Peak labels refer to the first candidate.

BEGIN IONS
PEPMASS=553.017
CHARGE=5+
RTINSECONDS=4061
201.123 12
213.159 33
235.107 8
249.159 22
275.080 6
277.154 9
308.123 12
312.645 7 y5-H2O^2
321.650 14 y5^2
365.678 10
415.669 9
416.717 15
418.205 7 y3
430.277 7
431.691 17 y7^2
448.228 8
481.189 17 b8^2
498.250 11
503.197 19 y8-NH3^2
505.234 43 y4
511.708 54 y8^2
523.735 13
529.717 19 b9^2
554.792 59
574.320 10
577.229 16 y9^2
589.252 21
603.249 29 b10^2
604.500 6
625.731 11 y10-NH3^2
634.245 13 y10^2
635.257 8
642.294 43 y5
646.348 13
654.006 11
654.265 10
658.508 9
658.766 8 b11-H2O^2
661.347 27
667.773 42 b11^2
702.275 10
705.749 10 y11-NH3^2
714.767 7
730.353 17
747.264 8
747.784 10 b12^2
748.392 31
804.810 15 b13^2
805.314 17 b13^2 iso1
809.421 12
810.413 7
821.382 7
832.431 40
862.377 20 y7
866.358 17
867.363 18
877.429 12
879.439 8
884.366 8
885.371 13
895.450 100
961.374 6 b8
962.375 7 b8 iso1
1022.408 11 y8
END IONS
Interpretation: MGC[+57.0215]HGFRDPFEC[+57.0215]NMC[+57.0215]GYHSQDR 99%
Chemical formula: C112H161N37O36S5 | From protein: DNA-binding protein Ikaros (IKZF1, Q13422) | Residues the ladder does not order: M1-D8, G16-Y17, Q20-R22

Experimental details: Organism: Homo sapiens. Precursor fragmentation: HCD.